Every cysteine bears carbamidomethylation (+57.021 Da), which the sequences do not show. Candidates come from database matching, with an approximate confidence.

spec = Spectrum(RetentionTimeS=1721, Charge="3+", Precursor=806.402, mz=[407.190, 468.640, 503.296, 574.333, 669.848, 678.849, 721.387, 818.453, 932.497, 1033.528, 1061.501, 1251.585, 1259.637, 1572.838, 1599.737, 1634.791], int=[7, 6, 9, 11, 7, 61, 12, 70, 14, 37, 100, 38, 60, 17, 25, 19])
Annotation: 1061.501 b10, 818.453 y8, 678.849 y13 2+, 1259.637 y12, 1033.528 y10, 1599.737 b15, 932.497 y9, 574.333 y6, 503.296 y5, 669.848 y13-H2O 2+
Possible identities:
  LRAAYEENGGPPETNPFASGAIR (good)
Calculated mass: 2416.1771 Da; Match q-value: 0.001; From protein: Protein LIGHT-DEPENDENT SHORT HYPOCOTYLS 10 (LSH10, Q9S7R3); Location: 108-130; Measured neutral mass: 2416.184 Da; Residues the ladder does not order: L1-G10, P12-E13, P16-F17, S19-R23

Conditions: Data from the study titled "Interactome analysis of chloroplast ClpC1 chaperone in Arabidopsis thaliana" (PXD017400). The sample derives from Arabidopsis thaliana. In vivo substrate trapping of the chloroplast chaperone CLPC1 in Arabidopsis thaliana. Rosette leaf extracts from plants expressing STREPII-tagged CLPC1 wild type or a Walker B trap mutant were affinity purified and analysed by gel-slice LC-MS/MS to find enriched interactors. Experimental condition: material: rosette leaf, StrepTactin affinity eluate. Proteins were cut into peptides with trypsin. Analysis was carried out on Q Exactive.